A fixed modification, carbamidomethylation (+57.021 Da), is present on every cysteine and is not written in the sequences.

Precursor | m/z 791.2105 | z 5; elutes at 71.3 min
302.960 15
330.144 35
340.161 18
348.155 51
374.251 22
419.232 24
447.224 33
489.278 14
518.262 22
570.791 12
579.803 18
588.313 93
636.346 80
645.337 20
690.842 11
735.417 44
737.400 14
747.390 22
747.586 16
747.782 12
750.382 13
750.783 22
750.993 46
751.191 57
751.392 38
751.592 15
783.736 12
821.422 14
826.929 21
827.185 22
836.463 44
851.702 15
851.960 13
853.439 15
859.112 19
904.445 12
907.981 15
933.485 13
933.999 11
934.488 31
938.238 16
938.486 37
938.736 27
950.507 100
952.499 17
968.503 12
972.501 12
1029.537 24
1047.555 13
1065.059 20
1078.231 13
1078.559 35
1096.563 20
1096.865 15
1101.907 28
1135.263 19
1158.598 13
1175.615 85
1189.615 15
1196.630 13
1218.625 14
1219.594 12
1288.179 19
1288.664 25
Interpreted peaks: 374.251 (y3+), 489.278 (y4+), 636.346 (y5+), 735.417 (y6+), 836.463 (y7+), 950.507 (y8+), 1078.559 (y9+), 1175.615 (y10+), 588.313 (y10++), 645.337 (y11++), 737.400 (y13++), 907.981 (y16++), 1078.231 (y29+++), 1101.907 (y30+++), 933.485 (y8-NH3+), 1158.598 (y10-NH3+), 579.803 (y10-NH3++), 330.144 (PSY-H2O internal), 340.161 (NPQ internal), 348.155 (PSY internal), 419.232 (VAFT internal), 447.224 (PSYV internal), 518.262 (PSYVA internal)
Proposed sequence: TTPSYVAFTDTERLIGDAAKNQVALNPQNTVFDAKR (highly likely)
PTMs: none | Chemical formula: C173H275N49O57 | Backbone bonds with an ion: 13 of 35 | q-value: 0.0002 | Taxon: Homo sapiens | Observed mass: 3951.016 Da | Residues the ladder does not order: T1-V6, F8-K20, N21-V23, A24-L25, A34-R36

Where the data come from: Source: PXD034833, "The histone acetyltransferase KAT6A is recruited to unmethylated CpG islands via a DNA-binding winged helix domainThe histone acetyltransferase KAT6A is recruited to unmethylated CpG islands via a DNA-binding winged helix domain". Source organism: Homo sapiens. Sample conditions: strain: HEK293; material: cells; extract: FLAG immunoprecipitation. The digestion used trypsin. Instrument: Q Exactive HF (fragmentation by HCD).